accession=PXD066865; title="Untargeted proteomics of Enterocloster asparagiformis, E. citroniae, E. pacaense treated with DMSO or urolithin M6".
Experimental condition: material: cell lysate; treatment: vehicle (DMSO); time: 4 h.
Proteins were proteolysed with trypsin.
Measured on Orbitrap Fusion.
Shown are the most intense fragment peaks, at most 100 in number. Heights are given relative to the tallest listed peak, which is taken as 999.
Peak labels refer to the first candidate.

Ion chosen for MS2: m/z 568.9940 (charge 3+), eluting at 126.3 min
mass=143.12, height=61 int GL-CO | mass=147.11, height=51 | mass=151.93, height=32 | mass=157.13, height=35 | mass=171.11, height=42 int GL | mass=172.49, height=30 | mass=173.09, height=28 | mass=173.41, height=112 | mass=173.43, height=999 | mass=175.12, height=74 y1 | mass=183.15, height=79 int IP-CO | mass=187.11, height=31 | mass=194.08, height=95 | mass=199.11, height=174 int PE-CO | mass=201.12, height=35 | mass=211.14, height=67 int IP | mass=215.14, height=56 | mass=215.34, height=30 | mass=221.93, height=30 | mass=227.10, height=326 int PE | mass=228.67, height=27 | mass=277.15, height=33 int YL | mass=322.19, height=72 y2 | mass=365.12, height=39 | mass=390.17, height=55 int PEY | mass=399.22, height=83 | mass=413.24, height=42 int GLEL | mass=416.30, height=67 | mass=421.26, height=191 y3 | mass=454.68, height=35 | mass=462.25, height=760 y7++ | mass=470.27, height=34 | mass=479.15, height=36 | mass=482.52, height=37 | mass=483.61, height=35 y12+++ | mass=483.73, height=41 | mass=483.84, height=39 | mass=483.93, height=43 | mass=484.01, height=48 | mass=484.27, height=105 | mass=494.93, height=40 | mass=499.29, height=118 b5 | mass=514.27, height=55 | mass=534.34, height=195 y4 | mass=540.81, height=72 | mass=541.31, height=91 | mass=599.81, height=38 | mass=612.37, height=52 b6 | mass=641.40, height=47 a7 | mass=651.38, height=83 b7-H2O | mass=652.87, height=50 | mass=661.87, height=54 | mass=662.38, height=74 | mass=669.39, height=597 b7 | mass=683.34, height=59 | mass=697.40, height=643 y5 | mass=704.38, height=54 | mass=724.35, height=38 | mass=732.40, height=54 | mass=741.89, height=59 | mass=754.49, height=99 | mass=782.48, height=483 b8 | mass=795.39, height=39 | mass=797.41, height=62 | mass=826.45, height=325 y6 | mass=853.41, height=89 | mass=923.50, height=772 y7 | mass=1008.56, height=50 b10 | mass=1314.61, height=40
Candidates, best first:
1. KAGLELGIPEYLVFR: 0.99
Modifications: none; Precursor mass error: -0.5 ppm; Share of listed intensity explained: 62%; Backbone bonds with an ion: 11 of 14; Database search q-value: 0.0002; Neutral mass: 1703.960 Da; Residues whose order the peaks leave open: K1-G3, L4-E5